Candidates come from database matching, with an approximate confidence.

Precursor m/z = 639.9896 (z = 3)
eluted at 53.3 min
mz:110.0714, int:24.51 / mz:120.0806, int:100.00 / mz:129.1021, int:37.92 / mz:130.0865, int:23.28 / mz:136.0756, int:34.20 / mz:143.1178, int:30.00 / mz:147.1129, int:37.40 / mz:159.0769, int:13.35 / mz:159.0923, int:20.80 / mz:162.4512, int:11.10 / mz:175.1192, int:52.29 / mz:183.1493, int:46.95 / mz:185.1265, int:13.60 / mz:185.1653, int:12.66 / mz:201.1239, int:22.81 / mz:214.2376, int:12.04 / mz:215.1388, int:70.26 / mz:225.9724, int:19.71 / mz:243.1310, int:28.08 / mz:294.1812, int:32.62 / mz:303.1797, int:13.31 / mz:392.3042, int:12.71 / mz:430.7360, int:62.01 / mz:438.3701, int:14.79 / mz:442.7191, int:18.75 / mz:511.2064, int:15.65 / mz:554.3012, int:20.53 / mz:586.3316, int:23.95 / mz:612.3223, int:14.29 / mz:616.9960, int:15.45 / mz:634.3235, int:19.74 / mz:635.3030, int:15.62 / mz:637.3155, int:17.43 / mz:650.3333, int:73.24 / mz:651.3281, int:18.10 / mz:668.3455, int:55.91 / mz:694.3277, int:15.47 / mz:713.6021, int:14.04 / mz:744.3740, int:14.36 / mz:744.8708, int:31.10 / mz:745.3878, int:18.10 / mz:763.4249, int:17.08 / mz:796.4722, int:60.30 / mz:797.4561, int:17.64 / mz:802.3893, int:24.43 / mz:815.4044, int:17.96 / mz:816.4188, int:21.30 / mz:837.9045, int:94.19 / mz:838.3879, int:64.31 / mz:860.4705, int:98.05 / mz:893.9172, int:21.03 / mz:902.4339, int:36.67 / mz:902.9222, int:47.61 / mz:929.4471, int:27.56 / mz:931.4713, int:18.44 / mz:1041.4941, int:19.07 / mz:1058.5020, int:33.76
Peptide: IPM[Oxidation]PVNFNEPISM[Oxidation]LQR (prob. 50%); alternatively IPM[Oxidation]PVNFNEPLSM[Oxidation]LQR (prob. 50%)
Mass alone cannot separate the I and L versions.
Neutral mass: 1916.947 Da
Ions assigned for the leading candidate: 175.1192: y1 | 303.1797: y2 | 650.3333: y5 | 763.4249: y6 | 860.4705: y7 | 430.7360: y7++ | 902.9222: y15++ | 554.3012: b5 | 668.3455: b6 | 815.4044: b7 | 929.4471: b8 | 1058.5020: b9 | 586.3316: y5-CH4SO | 745.3878: y6-H2O | 796.4722: y7-CH4SO | 893.9172: y15-H2O++ | 294.1812: b3-CH4SO | 651.3281: b6-NH3 | 183.1493: a2 | 634.3235: p-NH3+++ | 201.1239: IS internal | 120.0806: imm. F

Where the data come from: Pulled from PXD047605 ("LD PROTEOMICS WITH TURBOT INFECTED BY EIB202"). Species sampled: Scophthalmus maximus. Liver homogenised in sucrose buffer, lipid droplets purified by ultracentrifugation and washing, proteins extracted; 4D label-free LC-MS/MS on Q Exactive HF. Experimental condition: material: liver lipid droplets; time: 48 hours post-injection; treatment: PBS injection (control). Proteins were proteolysed with trypsin. Tandem mass spectra were obtained on Q Exactive HF by means of HCD fragmentation.